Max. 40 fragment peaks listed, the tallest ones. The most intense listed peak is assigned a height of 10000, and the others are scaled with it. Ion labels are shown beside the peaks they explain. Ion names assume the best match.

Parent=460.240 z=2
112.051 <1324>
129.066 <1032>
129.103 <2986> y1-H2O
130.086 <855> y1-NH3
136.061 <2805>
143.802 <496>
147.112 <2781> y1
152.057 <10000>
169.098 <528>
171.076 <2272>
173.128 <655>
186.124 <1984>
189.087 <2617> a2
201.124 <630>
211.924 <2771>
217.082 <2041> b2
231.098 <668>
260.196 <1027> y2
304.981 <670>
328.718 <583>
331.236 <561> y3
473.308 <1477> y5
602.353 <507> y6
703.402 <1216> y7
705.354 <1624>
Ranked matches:
#1 TDTEAAALK: 99%
Monoisotopic mass: 918.4658 Da | Explained intensity: 36% | Cleavages seen: 6 of 8 | Taxon: Bacillus subtilis

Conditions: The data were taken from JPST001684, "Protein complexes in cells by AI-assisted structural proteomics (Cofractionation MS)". Sample species: Bacillus subtilis subsp. subtilis str. 168. Digestion was done with trypsin. Acquisition was done on Q Exactive.